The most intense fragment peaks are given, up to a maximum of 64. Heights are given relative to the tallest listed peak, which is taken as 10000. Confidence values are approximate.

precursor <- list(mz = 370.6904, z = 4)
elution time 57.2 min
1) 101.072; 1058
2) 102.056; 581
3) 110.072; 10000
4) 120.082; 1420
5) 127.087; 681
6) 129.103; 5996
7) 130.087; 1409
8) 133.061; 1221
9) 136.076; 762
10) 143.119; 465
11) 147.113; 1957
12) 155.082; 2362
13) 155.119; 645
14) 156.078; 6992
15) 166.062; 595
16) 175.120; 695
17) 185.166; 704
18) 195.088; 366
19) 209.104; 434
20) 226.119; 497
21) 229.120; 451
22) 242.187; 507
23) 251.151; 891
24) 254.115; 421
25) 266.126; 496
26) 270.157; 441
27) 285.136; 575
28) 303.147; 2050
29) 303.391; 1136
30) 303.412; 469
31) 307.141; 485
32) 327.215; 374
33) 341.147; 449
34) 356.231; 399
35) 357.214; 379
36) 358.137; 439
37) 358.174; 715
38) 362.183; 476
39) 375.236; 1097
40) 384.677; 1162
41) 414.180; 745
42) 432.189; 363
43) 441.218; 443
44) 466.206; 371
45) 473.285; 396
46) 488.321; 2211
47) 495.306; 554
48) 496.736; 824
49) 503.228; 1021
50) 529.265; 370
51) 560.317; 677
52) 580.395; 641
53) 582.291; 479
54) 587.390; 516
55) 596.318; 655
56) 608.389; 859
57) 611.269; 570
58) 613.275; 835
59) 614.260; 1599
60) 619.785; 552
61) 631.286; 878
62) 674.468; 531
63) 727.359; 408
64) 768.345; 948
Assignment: LKNDQIHQAEFH (0.99)
Modified residues: none; Formula: C65H98N20O20; Neutral mass: 1478.732 Da; Cleavage: one end was not made by the enzyme; Stretches of unproven order: L1-K2, D4-Q5
Assignments: Imm-Q = 101.072, Imm-E = 102.056, Imm-H = 110.072, Imm-F = 120.082, y1 = 156.078, b2 = 242.187, internal-IH = 251.151, internal-HQ = 266.126, y2-18 = 285.136, y2 = 303.147, y5-18^2 = 307.141, b3 = 356.231, internal-NDQ = 358.137, internal-KND = 358.174, y6^2 = 384.677, y3-18 = 414.180, y3 = 432.189, y7^2 = 441.218, internal-HQAE = 466.206, y8-17^2 = 496.736, y4 = 503.228, b5-17 = 582.291, y10-17^2 = 611.269, y5-18 = 613.275, y5-17 = 614.260, y10^2 = 619.785, y5 = 631.286, y6 = 768.345

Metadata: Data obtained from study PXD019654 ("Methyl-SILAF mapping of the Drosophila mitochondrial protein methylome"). The sample under study is from Drosophila melanogaster. The study maps mitochondrial protein methylation in Drosophila larvae using stable isotope labelling of amino acids in flies (methyl-SILAF) on holidic food. These runs appear to test whether folate species contribute methyl groups to proteins: larvae were fed heavy-labelled serine and total lysates were compared with a background run. Proteins were subjected to digestion with trypsin. MS/MS fragmentation: HCD.